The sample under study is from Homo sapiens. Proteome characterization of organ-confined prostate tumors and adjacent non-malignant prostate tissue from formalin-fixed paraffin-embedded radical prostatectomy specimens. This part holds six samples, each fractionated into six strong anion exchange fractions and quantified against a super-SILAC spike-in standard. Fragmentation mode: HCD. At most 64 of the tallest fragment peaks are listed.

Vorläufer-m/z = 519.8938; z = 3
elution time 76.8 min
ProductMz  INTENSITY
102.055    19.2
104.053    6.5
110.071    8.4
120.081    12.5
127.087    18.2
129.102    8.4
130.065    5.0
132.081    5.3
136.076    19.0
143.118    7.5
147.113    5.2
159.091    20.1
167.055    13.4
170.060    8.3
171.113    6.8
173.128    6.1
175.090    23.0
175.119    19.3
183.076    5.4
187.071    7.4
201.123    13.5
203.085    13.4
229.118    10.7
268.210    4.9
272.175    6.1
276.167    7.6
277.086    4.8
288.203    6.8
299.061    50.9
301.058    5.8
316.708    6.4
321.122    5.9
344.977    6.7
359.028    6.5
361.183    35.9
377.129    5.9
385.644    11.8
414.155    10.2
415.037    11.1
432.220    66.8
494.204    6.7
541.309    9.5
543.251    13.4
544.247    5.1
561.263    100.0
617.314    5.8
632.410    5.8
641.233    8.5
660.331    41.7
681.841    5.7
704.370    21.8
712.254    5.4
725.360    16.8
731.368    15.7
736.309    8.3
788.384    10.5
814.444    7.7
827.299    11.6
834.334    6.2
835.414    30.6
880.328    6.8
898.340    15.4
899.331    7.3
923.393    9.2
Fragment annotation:
102.055  imm E
104.053  imm M
136.076  imm Y
143.118  internal AV-CO
159.091  imm W
171.113  internal AV
175.119  y1
187.071  internal EG
201.123  internal VE-CO
229.118  internal VE
277.086  internal M(+15.99)E
361.183  y3
432.220  y4
494.204  b4
543.251  y5-H2O
561.263  y5
641.233  b5
660.331  y6
731.368  y7
788.384  y8
827.299  b7
880.328  b8-H2O
898.340  b8
Leading candidate: WSGYM(+15.99)EGAVEAGER [near certain, 99%]
Modifications: oxidation on M5
Monoisotopic mass: 1556.6566 Da
Backbone bonds with an ion: 9 of 13
Order not fixed by the main ion series: W1-Y4, G12-E13